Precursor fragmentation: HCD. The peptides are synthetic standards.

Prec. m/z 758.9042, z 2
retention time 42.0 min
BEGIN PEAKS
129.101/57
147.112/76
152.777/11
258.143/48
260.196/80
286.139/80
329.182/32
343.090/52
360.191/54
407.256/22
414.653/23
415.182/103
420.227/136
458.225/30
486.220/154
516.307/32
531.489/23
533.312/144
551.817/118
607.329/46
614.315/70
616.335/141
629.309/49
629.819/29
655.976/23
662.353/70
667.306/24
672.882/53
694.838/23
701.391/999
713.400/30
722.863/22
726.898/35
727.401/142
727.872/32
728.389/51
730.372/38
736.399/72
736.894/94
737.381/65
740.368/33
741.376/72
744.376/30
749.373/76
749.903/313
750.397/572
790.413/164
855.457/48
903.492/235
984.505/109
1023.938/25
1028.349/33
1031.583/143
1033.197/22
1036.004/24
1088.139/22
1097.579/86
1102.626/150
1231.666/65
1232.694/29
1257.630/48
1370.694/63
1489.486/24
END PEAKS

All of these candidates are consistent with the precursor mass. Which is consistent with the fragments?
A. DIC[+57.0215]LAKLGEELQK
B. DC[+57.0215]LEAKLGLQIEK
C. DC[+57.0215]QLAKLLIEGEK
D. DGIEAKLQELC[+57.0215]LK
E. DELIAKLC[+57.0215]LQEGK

It's D: DGIEAKLQELC[+57.0215]LK. Looking at matched b and y ions, we get 3 for A, 3 for B, 3 for C, 26 for D and 3 for E.

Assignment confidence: confident
Assignments:
y1-H2O	129.10
y1	147.11
a3	258.14
y2	260.20
b3	286.14
internal-EAK	329.18
b4	415.18
y3	420.23
a5	458.23
b5	486.22
y8++	516.31
y4	533.31
y9++	551.82
y10-H2O++	607.33
b6	614.32
y10++	616.34
b11++	629.31
y5	662.35
y11++	672.88
y12++	701.39
b7	727.40
p-H2O++	749.90
p-NH3++	750.40
y6	790.41
b8	855.46
y7	903.49
b9	984.51
y8	1031.58
b10	1097.58
y9	1102.63
y10	1231.67
b11	1257.63
b12	1370.69